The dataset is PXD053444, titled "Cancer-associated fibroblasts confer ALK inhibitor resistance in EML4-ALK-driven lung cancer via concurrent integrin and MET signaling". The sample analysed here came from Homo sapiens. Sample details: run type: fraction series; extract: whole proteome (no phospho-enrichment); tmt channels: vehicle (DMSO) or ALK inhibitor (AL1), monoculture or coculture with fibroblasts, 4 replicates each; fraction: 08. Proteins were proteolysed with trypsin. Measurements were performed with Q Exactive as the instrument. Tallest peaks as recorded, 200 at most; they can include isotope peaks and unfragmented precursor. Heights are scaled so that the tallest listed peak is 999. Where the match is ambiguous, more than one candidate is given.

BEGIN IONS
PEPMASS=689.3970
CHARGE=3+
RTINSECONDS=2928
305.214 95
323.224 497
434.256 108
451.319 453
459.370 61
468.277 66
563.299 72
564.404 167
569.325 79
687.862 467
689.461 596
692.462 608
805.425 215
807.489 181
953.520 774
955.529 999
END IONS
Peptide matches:
1) (+304.21)-EELERQAVDQIK(+304.21) 0.99
Molecular formula: C77[13C]14H154N20[15N]4O29 | Calculated mass: 2065.1665 Da | Explained intensity: 35% | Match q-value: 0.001 | From protein: Ezrin (EZR, P15311) | Protein positions: 401-412 | Precursor neutral mass: 2065.169 Da
Identified fragments: 305.21 -> tag ion | 434.26 -> b1 | 451.32 -> y1 | 563.30 -> b2 | 564.40 -> y2 | 692.46 -> y3 | 805.43 -> b4 | 807.49 -> y4